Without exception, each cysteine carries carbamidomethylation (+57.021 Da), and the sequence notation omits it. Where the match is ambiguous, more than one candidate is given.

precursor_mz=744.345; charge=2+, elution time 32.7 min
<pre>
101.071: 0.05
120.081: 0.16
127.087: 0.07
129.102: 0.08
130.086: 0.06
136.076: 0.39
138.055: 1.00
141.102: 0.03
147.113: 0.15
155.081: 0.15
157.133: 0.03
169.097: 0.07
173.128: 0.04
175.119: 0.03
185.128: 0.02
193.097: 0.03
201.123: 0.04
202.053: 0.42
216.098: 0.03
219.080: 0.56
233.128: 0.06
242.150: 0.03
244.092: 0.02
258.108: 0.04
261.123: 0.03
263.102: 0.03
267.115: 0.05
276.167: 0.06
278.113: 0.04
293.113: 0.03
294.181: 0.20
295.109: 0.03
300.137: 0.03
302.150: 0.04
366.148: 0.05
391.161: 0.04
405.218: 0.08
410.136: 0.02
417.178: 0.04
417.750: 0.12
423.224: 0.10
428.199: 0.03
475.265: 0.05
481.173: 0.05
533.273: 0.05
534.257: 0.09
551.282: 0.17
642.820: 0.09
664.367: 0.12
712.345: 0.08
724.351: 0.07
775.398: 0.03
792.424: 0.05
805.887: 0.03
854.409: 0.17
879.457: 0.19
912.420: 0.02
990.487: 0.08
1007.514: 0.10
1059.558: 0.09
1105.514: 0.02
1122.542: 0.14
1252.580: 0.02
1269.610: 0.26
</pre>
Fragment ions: 147.113 y1 | 294.181 y2 | 423.224 y3 | 551.282 y4 | 664.367 y5 | 792.424 y6 | 879.457 y7 | 1007.514 y8 | 1122.542 y9 | 1269.610 y10 | 219.080 b2 | 366.148 b3 | 481.173 b4 | 129.102 y1-H2O | 130.086 y1-NH3 | 533.273 y4-H2O | 534.257 y4-NH3 | 775.398 y6-NH3 | 990.487 y8-NH3 | 1105.514 y9-NH3 | 1252.580 y10-NH3 | 155.081 b2-CH4SO | 302.150 b3-CH4SO | 417.178 b4-CH4SO | 712.345 p-CH4SO^2+ | 216.098 int QS | 242.150 int QI | 244.092 int DQ | 258.108 int QE | 263.102 int FD | 267.115 int M[Oxidation]F-CO | 295.109 int M[Oxidation]F | 391.161 int FDQ | 410.136 int M[Oxidation]FD | 101.071 immonium Q | 120.081 immonium F
Candidate: AM[Oxidation]FDQSQIQEFK
P(correct): 0.99
Mods: oxidation on M2
Elemental formula: C65H98N16O22S
Matched intensity: 52%
Backbone bonds with an ion: 10 of 11
Termini: one end was not made by the enzyme

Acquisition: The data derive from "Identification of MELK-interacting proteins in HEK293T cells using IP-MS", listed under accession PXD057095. Sample source (organism): Homo sapiens. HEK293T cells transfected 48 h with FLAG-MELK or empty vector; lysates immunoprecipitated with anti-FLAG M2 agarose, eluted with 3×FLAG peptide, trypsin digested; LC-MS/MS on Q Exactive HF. Sample details: strain: HEK293T; material: cell lysate; extract: anti-FLAG immunoprecipitate, 3×FLAG peptide eluate; time: 48 h after transfection. The protease here was trypsin. Instrument and fragmentation method: Q Exactive HF, HCD.